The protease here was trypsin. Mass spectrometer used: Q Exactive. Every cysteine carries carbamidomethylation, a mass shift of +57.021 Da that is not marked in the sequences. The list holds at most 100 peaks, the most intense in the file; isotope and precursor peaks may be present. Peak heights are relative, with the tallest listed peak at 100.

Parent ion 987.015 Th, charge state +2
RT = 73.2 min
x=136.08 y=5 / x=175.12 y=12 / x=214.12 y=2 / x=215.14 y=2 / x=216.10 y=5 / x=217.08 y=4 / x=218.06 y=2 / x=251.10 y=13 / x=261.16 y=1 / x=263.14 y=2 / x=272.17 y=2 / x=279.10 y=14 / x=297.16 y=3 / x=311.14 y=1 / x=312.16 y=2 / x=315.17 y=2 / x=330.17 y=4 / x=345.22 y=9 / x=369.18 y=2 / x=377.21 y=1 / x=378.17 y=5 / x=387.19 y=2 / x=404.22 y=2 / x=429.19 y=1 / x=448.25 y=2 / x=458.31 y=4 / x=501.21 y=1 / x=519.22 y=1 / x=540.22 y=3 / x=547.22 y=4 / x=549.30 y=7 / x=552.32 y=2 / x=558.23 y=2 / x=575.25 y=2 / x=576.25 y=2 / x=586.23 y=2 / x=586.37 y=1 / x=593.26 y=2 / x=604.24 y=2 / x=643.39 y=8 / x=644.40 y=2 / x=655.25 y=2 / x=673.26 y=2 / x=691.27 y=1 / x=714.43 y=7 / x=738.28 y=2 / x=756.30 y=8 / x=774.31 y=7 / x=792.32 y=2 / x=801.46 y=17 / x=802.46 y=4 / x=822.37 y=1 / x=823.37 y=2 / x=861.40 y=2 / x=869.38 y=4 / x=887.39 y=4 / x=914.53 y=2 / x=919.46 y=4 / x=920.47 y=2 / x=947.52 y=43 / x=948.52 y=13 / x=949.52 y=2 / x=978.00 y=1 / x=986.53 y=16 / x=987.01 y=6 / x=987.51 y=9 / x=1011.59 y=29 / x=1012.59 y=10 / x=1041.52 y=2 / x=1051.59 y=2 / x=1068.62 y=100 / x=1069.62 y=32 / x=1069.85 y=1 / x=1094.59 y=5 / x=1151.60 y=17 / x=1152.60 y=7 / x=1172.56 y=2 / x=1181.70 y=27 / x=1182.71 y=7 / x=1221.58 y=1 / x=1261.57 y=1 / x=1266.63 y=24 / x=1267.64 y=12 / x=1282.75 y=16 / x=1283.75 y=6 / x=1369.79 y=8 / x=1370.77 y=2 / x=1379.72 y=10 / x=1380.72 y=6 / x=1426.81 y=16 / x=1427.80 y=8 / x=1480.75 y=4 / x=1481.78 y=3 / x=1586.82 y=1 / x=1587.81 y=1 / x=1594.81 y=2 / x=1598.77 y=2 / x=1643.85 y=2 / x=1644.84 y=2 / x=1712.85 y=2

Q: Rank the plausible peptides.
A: TDLGCGSTIGPISAGQLGIR
Estimated probability: 99%

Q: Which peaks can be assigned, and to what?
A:
y1	175.12
internal TI	215.14
internal SAG	216.10
b2	217.08
internal GC	218.06
b3-H2O	312.16
b3	330.17
y3	345.22
b4-H2O	369.18
b4	387.19
y4	458.31
a5	519.22
b5	547.22
a6	576.25
b6-H2O	586.23
y5	586.37
b6	604.24
y6	643.39
y6 13C	644.40
b7-H2O	673.26
b7	691.27
y7	714.43
b8-H2O	774.31
b8	792.32
y8	801.46
y8 13C	802.46
b9-H2O	887.39
y9	914.53
prec-H2O^2	978.00
prec^2	987.01
prec^2 13C	987.51
y10	1011.59
y10 13C	1012.59
y11-NH3	1051.59
y11	1068.62
y11 13C	1069.62
b12	1172.56
y12	1181.70
y12 13C	1182.71
y13	1282.75
y13 13C	1283.75
y14	1369.79
y15	1426.81
y16	1586.82
y17	1643.85
y17 13C	1644.84

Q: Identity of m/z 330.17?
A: The ion b3 accounts for m/z 330.17: the first 3 residues (TDL), charge 1+.